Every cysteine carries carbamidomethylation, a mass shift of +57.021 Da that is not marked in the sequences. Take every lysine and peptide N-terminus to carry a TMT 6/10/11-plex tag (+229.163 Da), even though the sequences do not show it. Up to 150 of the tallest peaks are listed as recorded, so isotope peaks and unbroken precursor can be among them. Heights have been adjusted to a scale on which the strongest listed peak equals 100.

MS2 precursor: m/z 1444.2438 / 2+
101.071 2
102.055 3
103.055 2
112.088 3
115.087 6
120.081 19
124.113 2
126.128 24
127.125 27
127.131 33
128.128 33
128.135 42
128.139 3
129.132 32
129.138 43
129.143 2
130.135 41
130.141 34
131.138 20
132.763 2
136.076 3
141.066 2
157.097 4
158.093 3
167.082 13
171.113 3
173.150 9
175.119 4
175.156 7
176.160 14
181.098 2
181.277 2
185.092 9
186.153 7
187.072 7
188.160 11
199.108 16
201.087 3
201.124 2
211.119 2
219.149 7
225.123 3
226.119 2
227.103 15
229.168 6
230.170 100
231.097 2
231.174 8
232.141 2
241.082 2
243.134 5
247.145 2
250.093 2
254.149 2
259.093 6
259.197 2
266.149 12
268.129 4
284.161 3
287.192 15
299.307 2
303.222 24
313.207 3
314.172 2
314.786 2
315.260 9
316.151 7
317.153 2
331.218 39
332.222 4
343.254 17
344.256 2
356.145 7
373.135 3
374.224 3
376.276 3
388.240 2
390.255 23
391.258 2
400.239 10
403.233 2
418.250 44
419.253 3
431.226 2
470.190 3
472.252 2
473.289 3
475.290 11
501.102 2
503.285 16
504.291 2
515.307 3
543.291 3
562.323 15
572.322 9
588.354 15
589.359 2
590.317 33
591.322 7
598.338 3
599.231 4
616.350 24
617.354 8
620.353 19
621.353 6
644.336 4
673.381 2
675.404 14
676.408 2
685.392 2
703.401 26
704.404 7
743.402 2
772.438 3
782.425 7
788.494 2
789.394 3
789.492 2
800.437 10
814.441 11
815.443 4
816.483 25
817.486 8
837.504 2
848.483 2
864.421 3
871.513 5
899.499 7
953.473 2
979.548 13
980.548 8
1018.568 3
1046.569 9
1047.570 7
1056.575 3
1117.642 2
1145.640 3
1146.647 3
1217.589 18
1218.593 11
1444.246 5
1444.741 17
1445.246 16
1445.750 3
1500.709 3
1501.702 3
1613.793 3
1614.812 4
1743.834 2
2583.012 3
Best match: TSPTPSVFVELGEEELEAVTARPEA (prob. 0.99)
Elemental formula: C124[13C]4H204N29[15N]O45
Monoisotopic mass: 2886.4701 Da
Error: +1.0 ppm
Intensity explained: 60%
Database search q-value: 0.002
Protein: Bcl-2-like protein 13 (Bcl2l13, P59017)
Position in protein: 342-366
Annotation: 102.055 immonium E, 112.088 immonium R-NH3, 120.081 immonium F, 126.128 reporter, 127.125 reporter, 127.131 reporter, 128.128 reporter, 128.135 reporter, 128.139 reporter, 129.132 reporter, 129.138 reporter, 129.143 reporter, 130.135 reporter, 130.141 reporter, 131.138 reporter, 201.087 y2-H2O, 230.170 tag ion, 231.174 tag ion 13C, 266.149 int. PSV-H2O, 284.161 int. PSV, 303.222 a1, 314.172 int. LEA, 316.151 y3, 317.153 y3 13C, 331.218 b1, 332.222 b1 13C, 390.255 a2, 391.258 a2 13C, 400.239 b2-H2O, 418.250 b2, 419.253 b2 13C, 431.226 int. PSVF, 472.252 y4, 515.307 b3, 543.291 y5, 588.354 a4, 589.359 a4 13C, 598.338 b4-H2O, 616.350 b4, 617.354 b4 13C, 644.336 y6, 743.402 y7, 772.438 a6, 782.425 b6-H2O, 800.437 b6, 814.441 y8, 815.443 y8 13C, 871.513 a7, 899.499 b7, 1046.569 b8, 1047.570 b8 13C, 1056.575 y10, 1117.642 a9, 1145.640 b9, 1146.647 b9 13C, 1444.246 parent++, 1444.741 parent++ 13C, 1445.246 parent++ 13C2, 1445.750 parent++ 13C3, 1500.709 y14, 1501.702 y14 13C, 1613.793 y15

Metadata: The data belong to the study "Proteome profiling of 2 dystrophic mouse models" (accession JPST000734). Material from Mus musculus was analysed. Experimental condition: strain: C57BL/6 background; material: tibialis anterior muscle; health: mixed: healthy and Duchenne muscular dystrophy models; time: 80 weeks of age; multiplexed genotypes: wild type, mdx, mdx52 (3 mice each); fraction: IEF fraction 16. Digest: trypsin. Instrument used: Q Exactive. Fragmentation used: HCD.